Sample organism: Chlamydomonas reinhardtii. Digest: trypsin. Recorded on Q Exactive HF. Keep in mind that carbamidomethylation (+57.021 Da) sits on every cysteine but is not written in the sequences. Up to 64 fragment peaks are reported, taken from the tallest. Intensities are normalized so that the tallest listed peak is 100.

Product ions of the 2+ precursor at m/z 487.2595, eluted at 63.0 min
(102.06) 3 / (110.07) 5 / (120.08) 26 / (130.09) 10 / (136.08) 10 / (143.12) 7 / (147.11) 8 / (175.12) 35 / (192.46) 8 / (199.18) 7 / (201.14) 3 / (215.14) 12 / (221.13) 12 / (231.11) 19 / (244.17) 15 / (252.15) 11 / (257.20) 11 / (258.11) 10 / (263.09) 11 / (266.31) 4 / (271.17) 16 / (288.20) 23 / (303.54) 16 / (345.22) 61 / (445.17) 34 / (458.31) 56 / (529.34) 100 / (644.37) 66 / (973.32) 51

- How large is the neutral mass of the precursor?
  In daltons, 972.504, from (m/z − 1.00728) × 2.

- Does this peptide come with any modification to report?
  Yes, it has cyclisation to pyroglutamate on the N-terminus.

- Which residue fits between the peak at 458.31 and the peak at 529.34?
  The difference is 71.03, which corresponds to alanine (A), residue mass 71.04.

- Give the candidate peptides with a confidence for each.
  (-17.03)-QFADALGIR (prob. 99%)

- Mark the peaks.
  y1 at 175.12, y2 at 288.20, y3 at 345.22, y4 at 458.31, y5 at 529.34, y6 at 644.37, b4 at 445.17, y2-17 at 271.17, a2 at 231.11, imm(F) at 120.08